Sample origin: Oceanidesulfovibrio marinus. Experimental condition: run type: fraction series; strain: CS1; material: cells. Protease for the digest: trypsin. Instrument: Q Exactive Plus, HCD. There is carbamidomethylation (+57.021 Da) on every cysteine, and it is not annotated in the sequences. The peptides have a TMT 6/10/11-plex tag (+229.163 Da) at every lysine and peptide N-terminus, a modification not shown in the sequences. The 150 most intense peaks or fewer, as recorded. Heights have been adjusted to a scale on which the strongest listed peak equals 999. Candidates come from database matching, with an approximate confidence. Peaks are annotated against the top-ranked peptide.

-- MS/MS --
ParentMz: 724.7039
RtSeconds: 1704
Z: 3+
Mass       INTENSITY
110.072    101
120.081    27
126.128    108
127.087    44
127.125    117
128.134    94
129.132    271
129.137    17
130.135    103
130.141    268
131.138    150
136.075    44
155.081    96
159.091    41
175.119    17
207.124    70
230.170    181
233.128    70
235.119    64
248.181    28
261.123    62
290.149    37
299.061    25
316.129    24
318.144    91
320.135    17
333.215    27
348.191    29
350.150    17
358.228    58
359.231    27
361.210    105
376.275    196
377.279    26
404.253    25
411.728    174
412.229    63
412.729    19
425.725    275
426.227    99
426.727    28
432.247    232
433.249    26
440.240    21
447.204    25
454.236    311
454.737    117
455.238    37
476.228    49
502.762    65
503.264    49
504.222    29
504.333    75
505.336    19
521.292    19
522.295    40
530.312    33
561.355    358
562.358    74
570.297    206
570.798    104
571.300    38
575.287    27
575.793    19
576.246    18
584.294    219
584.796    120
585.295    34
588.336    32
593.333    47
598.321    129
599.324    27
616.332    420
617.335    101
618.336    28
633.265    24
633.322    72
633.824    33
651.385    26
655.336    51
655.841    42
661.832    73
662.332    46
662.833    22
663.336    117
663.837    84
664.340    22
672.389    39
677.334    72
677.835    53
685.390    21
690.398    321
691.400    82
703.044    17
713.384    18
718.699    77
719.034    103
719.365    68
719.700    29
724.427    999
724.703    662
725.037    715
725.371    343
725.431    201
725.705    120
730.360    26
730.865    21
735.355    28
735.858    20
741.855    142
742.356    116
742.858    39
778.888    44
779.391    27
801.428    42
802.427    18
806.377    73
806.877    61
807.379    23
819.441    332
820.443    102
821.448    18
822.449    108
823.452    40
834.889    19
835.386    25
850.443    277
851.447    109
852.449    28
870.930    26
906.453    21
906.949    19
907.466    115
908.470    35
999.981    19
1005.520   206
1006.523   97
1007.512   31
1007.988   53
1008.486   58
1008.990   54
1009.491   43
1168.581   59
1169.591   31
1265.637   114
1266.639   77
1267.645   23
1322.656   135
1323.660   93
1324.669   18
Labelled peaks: 110.072: imm H, 126.128: reporter, 127.087: internal GP-CO, 127.125: reporter, 128.134: reporter, 129.132: reporter, 129.137: reporter, 130.135: reporter, 130.141: reporter, 131.138: reporter, 136.075: imm Y, 155.081: internal GP, 159.091: imm W, 207.124: internal PH-CO, 230.170: whole tag, 233.128: internal PY-CO, 235.119: internal PH, 261.123: internal PY, 316.129: internal WE, 318.144: internal GPY, 333.215: a1, 350.150: internal YW, 361.210: b1, 376.275: y1, 377.279: y1 iso1, 404.253: a2, 425.725: b6 2+, 426.227: b6 2+ iso1, 426.727: b6 2+ iso2, 432.247: b2, 433.249: b2 iso1, 447.204: internal PYW, 454.236: b7 2+, 454.737: b7 2+ iso1, 455.238: b7 2+ iso2, 476.228: internal PSPHG, 502.762: b8 2+, 503.264: b8 2+ iso1, 504.222: internal GPYW, 504.333: y2, 505.336: y2 iso1, 561.355: y3, 562.358: y3 iso1, 575.287: b9-H2O 2+, 575.793: b9-H2O 2+ iso1, 576.246: internal PYWE, 584.294: b9 2+, 584.796: b9 2+ iso1, 585.295: b9 2+ iso2, 588.336: a4, 598.321: b4-H2O, 599.324: b4-H2O iso1, 616.332: b4, 617.335: b4 iso1, 618.336: b4 iso2, 633.322: y8 2+, 633.824: y8 2+ iso1, 661.832: y9 2+, 662.332: y9 2+ iso1, 662.833: y9 2+ iso2, 672.389: y4-H2O, 677.334: b10 2+, 677.835: b10 2+ iso1, 685.390: a5, 690.398: y4, 691.400: y4 iso1, 713.384: b5, 718.699: p-H2O 3+, 719.034: p-H2O 3+ iso1, 719.365: p-H2O 3+ iso2, 719.700: p-H2O 3+ iso3, 724.703: p 3+, 725.037: p 3+ iso1, 725.371: p 3+ iso2, 725.705: p 3+ iso3, 730.360: y10 2+, 730.865: y10 2+ iso1, 741.855: b11 2+, 742.356: b11 2+ iso1, 742.858: b11 2+ iso2, 778.888: y11 2+, 779.391: y11 2+ iso1, 801.428: y5-H2O, 802.427: y5-H2O iso1, 806.377: b12 2+, 806.877: b12 2+ iso1, 807.379: b12 2+ iso2, 819.441: y5, 820.443: y5 iso1, 821.448: y5 iso2, 822.449: a6, 823.452: a6 iso1, 834.889: b13 2+, 835.386: b13 2+ iso1, 850.443: b6, 851.447: b6 iso1, 852.449: b6 iso2, 870.930: y13 2+, 906.453: y14 2+, 906.949: y14 2+ iso1, 907.466: b7, 908.470: b7 iso1, 1005.520: y6, 1006.523: y6 iso1, 1168.581: y7, 1169.591: y7 iso1, 1265.637: y8, 1266.639: y8 iso1, 1267.645: y8 iso2, 1322.656: y9, 1323.660: y9 iso1, 1324.669: y9 iso2
Rank 1: MAPSPHGPYWEEGQK
Estimated confidence: 0.99
Calculated monoisotopic mass: 2171.0876 Da
Precursor error: +1.1 ppm
Share of listed intensity explained: 79%
Bonds covered: 13 of 14
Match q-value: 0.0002